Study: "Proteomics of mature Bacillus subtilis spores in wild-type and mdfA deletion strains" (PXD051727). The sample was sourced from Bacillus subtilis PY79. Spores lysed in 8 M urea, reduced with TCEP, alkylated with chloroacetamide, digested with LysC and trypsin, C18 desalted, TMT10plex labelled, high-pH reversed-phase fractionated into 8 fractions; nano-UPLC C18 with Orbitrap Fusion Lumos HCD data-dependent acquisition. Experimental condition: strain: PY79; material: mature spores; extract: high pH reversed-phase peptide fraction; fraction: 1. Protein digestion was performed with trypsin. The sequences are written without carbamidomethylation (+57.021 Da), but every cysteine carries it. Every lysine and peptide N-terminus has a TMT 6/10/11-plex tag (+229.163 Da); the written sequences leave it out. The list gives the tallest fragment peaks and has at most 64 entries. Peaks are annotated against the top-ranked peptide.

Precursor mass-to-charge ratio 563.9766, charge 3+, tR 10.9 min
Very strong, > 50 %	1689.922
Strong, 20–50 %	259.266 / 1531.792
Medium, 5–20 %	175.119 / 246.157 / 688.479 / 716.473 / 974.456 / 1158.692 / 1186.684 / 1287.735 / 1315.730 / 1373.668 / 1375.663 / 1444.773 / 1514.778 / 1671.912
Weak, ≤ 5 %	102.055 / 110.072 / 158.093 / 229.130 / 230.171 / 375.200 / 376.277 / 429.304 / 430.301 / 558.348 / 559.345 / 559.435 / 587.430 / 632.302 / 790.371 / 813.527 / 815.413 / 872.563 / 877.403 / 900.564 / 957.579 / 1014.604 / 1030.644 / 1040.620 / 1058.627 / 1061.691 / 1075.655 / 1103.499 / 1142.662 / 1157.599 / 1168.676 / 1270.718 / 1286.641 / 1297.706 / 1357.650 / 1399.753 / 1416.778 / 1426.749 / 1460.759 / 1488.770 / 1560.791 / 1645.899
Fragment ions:
102.055 → immonium E
158.093 → y1-NH3
175.119 → y1
229.130 → y2-NH3
230.171 → cleaved tag
246.157 → y2
375.200 → y3
559.435 → a1
587.430 → b1
632.302 → y5
688.479 → a2
716.473 → b2
790.371 → y7
813.527 → b3
872.563 → a4
877.403 → y8
900.564 → b4
957.579 → b5
974.456 → y9
1040.620 → b6-H2O
1058.627 → b6
1103.499 → y10
1158.692 → a7
1168.676 → b7-H2O
1186.684 → b7
1287.735 → a8
1315.730 → b8
1416.778 → a9
1444.773 → b9
1689.922 → parent
Best hit: KEPSGTQEEAR
Confidence: 0.99
PTMs: only the fixed ones; Molecular formula: C65[13C]8H122N18[15N]2O25; Mass error: -1.1 ppm; Share of listed intensity explained: 65%; Bonds covered: 10 of 10; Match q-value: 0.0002; Precursor neutral mass: 1688.908 Da